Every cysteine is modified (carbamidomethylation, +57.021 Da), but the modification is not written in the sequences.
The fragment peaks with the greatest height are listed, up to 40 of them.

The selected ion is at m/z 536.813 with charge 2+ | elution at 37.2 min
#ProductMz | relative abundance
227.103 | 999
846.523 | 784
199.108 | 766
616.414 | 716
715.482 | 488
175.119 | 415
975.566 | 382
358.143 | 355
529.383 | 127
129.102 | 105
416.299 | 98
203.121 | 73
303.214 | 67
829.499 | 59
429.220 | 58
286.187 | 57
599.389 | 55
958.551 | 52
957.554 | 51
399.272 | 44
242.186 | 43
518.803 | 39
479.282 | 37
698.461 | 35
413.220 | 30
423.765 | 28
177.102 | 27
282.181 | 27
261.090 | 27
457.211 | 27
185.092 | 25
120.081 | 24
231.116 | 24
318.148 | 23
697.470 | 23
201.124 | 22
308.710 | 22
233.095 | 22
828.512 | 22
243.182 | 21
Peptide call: PEMVSLLKR - confident, 99%
Mods: none; Molecular formula: C47H85N13O13S; Taxon: Homo sapiens
Fragment ions:
  227.103 b2
  846.523 y7
  199.108 a2
  616.414 y5
  715.482 y6
  175.119 y1
  975.566 y8
  358.143 b3
  529.383 y4
  416.299 y3
  203.121 internal MV-CO
  303.214 y2
  829.499 y7-NH3
  429.220 a4
  286.187 y2-NH3
  599.389 y5-NH3
  958.551 y8-H2O M+1
  957.554 y8-H2O
  399.272 y3-NH3
  242.186 internal LK
  479.282 y8-H2O++
  698.461 y6-NH3
  423.765 y7++
  261.090 internal EM
  457.211 b4
  231.116 internal MV
  318.148 internal MVS
  697.470 y6-H2O
  201.124 internal SL
  308.710 y5++
  233.095 internal EM-CO
  828.512 y7-H2O

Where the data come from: Organism(s): Homo sapiens. How were the ions fragmented? By HCD.